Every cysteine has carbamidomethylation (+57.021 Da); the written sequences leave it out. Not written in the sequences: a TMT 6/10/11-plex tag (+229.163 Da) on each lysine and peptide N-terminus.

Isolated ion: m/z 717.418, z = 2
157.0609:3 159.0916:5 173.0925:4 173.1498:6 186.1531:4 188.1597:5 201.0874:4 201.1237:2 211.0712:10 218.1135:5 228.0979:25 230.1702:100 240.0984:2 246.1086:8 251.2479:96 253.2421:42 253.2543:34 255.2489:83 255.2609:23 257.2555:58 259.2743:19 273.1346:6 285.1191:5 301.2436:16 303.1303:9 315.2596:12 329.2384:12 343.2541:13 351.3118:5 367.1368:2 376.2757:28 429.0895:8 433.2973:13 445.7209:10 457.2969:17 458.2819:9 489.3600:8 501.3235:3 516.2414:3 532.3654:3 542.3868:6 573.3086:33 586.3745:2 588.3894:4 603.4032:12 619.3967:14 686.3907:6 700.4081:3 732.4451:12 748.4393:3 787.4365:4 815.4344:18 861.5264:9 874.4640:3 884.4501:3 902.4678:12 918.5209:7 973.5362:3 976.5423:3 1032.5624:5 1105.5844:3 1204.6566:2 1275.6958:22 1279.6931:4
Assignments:
376.2757 y1 +K
433.2973 y2 +G
532.3654 y3 +V
619.3967 y4 +S
748.4393 y5 +E
861.5264 y6 +L
976.5423 y7 +D
1105.5844 y8 +E
329.2384 b1 +V
458.2819 b2 +E
573.3086 b3 +D
686.3907 b4 +L
815.4344 b5 +E
902.4678 b6 +S
884.4501 b6-H2O
301.2436 a1
787.4365 a5
230.1702 intact tag
Potential peptides:
#1 VEDLESVGK [99%]
Mods: only the fixed ones | Chemical formula: C57[13C]8H110N12[15N]2O21 | Calculated mass: 1432.8179 Da | Bond coverage: 8 of 8 | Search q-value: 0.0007 | Termini: one end was not made by the enzyme | Order not shown by the fragments: none

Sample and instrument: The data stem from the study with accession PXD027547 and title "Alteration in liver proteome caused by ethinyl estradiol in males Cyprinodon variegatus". Taxonomy: Cyprinodon variegatus. Sample details: run type: fraction series; material: liver; sex: male; TMT mix: 5 ethinyl estradiol 100 ng/L pools and 5 solvent control (DMSO) pools; time: 7 days exposure. The proteins underwent trypsin digestion. The mass spectrometer was LTQ Orbitrap Elite.